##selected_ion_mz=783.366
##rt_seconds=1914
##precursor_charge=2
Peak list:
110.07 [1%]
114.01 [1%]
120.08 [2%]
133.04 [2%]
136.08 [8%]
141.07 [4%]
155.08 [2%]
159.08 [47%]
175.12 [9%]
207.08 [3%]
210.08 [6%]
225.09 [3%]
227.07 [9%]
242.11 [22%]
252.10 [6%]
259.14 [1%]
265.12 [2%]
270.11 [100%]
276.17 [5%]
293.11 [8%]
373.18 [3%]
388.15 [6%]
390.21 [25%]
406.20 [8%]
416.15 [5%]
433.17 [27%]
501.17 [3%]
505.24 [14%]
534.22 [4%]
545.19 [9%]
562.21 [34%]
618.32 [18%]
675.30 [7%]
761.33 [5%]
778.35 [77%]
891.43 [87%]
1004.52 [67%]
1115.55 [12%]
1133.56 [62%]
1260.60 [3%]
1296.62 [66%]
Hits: {"[Delta:H(2)C(2)]-DQYELLC[Carbamidomethyl]LDNTR": 0.80}
Precursor neutral mass: 1564.717 Da
Explained peaks:
133.04 → imm. C(cam)
136.08 → imm. Y
175.12 → y1
242.11 → a2
252.10 → b2-H2O
259.14 → y2-NH3
265.12 → int YE-CO
270.11 → b2
276.17 → y2
293.11 → int YE
373.18 → y3-NH3
390.21 → y3
406.20 → int YEL
416.15 → b3-NH3
433.17 → b3
505.24 → y4
534.22 → a4
545.19 → b4-NH3
562.21 → b4
618.32 → y5
675.30 → b5
761.33 → y6-NH3
778.35 → y6
891.43 → y7
1004.52 → y8
1115.55 → y9-H2O
1133.56 → y9
1296.62 → y10

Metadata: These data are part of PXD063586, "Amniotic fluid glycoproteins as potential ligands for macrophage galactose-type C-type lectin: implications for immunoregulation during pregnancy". Material from Homo sapiens was analysed. Experimental condition: material: amniotic fluid. Proteins were digested with trypsin. Data acquired on Orbitrap Exploris 480.